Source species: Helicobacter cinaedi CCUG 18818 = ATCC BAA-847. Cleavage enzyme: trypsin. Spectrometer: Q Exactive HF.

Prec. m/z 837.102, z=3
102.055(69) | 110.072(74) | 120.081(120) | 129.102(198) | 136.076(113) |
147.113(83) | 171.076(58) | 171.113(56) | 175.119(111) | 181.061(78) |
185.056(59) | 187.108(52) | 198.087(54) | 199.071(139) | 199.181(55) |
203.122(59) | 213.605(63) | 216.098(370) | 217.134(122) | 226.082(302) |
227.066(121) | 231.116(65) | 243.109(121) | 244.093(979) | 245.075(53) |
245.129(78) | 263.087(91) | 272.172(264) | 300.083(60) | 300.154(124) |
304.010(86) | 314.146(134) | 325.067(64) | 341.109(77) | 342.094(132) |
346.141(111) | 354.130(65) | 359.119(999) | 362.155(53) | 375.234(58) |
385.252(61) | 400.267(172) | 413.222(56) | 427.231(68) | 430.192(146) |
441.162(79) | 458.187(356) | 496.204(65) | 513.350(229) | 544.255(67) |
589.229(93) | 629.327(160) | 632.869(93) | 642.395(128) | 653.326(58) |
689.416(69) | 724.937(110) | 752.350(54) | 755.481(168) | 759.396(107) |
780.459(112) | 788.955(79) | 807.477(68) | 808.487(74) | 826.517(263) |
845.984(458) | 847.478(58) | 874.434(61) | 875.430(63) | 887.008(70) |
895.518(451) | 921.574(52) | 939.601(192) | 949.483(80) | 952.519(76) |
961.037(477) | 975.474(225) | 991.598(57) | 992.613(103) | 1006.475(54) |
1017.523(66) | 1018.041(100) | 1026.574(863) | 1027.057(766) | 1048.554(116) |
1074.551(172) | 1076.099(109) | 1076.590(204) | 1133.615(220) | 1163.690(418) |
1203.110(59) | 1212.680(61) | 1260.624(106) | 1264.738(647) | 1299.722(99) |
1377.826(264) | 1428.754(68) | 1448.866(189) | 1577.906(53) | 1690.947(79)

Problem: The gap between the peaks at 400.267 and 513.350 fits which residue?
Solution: The gap amounts to 113.083; the matching residue is leucine or isoleucine (L/I) at residue mass 113.084.

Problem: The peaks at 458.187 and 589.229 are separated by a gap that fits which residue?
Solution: The separation is 131.042, consistent with methionine (M) at residue mass 131.040.

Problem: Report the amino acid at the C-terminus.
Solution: It is arginine (R).

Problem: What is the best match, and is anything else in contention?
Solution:
* NEDVMMVNQAITHSLALEIKPR [confident]

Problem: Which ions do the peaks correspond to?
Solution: b3 359.12 | b2 244.09 | y11 1264.74 | y17^2+ 961.04 | y15^2+ 845.98 | y16^2+ 895.52 | y10 1163.69 | a2 216.10 | b4 458.19 | b2-18 226.08 | y12 1377.83 | y2 272.17 | y7 826.52 | y4 513.35 | y20^2+ 1133.62 | y8 939.60 | y13 1448.87 | y3 400.27 | y6 755.48 | a4 430.19 | int NQA 314.15 | b3-17 342.09 | y5 642.40 | int NQ 243.11 | b2-17 227.07 | y14-17^2+ 780.46 | y1 175.12 | int DVM 346.14 | y13^2+ 724.94 | y19^2+ 1076.10 | y18-17^2+ 1018.04 | b5 589.23 | y11^2+ 632.87 | int MM 263.09 | y14^2+ 788.96 | y15 1690.95 | b4-17 441.16 | b3-18 341.11 | y17-17^2+ 952.52 | imm(H) 110.07 | y16-17^2+ 887.01 | y12^2+ 689.42 | imm(E) 102.06 | int NQAI 427.23 | int VM 231.12 | int VM-28 203.12 | int VMM 362.16 | int ED 245.08